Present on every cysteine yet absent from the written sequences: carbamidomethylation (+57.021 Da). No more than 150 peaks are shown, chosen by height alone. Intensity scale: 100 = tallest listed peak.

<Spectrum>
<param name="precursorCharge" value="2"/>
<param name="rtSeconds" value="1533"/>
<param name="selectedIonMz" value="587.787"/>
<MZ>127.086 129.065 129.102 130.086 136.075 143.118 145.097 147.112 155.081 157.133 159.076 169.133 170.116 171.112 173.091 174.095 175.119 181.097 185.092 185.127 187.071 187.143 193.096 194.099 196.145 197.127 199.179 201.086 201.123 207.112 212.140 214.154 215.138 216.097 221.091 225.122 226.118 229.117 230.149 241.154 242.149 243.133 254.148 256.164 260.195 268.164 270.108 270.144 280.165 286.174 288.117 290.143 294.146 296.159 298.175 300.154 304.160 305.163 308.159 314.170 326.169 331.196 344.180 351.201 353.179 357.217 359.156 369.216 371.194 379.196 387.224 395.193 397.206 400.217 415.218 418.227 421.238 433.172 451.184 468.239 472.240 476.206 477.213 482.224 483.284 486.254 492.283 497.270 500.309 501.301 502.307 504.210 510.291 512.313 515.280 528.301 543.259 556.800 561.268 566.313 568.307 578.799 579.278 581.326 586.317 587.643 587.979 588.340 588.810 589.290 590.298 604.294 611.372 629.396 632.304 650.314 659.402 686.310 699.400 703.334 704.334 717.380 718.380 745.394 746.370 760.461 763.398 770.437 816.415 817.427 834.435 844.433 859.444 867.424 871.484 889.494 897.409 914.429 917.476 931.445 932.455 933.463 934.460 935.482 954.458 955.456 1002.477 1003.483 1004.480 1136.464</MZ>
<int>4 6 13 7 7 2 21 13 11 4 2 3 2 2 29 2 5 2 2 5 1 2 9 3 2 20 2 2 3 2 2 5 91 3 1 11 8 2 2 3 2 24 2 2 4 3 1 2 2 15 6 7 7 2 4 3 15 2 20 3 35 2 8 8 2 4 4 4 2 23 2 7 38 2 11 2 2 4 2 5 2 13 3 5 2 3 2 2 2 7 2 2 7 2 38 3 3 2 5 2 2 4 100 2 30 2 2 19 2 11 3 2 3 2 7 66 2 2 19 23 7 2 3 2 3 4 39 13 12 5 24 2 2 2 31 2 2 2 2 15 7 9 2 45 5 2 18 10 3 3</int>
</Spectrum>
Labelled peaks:
175.119: y1 +R
304.160: y2 +E
476.206: y4 +GD
703.334: y6 +NL
816.415: y7 +L
931.445: y8 +D
1002.477: y9 +A
173.091: b2 +AT
359.156: b4 +AD
472.240: b5 +L
686.310: y6-NH3
914.429: y8-NH3
543.259: y10-H2O 2+
155.081: b2-H2O
226.118: b3-H2O
145.097: a2
579.278: p-NH3 2+
270.108: internal-TAD-H2O
288.117: internal-TAD
300.154: internal-ADL
174.095: b2 M+1
305.163: y2 M+1
477.213: y4 M+1
704.334: y6 M+1
932.455: y8 M+1
1003.483: y9 M+1
1004.480: y9 M+2
ID: ATADLNLGDER 99%
Modified residues: none
Chemical formula: C47H79N15O20
Theoretical neutral mass: 1173.5626 Da
Protein: Autophagic-related protein 16.2 (atg-16.2, Q09406)
Protein's organism: Caenorhabditis elegans
Order not shown by the fragments: A1-T2, N6-L7, G8-D9

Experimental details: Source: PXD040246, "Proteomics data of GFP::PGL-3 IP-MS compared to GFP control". Species: Caenorhabditis elegans. Recorded for this sample: material: embryos; treatment: heat stress (26 °C); extract: GFP-Trap immunoprecipitation. Proteolysis was carried out with trypsin. MS/MS on Orbitrap Exploris 480, fragmentation by HCD.